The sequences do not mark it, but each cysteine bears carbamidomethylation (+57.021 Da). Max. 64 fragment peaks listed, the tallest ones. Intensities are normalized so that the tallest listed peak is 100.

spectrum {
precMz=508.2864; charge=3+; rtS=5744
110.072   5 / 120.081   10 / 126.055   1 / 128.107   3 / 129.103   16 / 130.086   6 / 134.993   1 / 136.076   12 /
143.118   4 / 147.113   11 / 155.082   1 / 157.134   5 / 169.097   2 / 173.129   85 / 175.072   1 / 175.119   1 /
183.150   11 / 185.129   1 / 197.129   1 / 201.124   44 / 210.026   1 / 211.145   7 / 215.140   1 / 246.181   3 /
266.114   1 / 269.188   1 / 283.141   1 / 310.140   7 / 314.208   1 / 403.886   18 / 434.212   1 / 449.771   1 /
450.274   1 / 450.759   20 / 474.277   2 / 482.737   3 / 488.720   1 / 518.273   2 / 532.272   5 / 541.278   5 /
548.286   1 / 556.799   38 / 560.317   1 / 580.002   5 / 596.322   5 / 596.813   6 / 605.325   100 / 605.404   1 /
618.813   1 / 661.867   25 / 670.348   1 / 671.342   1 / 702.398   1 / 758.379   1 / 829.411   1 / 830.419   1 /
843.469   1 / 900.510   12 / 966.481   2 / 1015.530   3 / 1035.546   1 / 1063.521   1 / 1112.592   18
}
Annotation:
605.325  y11++
173.129  a2+
201.124  b2+
556.799  y10++
661.867  y12++
450.759  y8++
1112.592  y10+
403.886  y11+++
129.103  y1-H2O+
900.510  y8+
147.113  y1+
183.150  int(LP-CO)
310.140  int(PPD)
211.145  int(LP)
130.086  y1-NH3+
596.813  y11-NH3++
596.322  y11-H2O++
157.134  int(LA-CO)
246.181  y2+
1015.530  y9+
548.286  y10-NH3++
314.208  b3+
185.129  int(LA)
155.082  int(GP)
702.398  y13-H2O++
Potential peptides: {"TVLPPDGPRLACVK": "99%"}
Calculated mass: 1521.8337 Da
Mass error: +2.4 ppm
Cleavages seen: 7 of 13
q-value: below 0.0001
Residues whose order the peaks leave open: T1-V2, G7-C12

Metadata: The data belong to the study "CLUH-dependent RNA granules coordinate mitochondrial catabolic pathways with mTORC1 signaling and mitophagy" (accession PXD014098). Origin (species): Mus musculus. For digestion, trypsin was used. Instrument and fragmentation method: Q Exactive, HCD.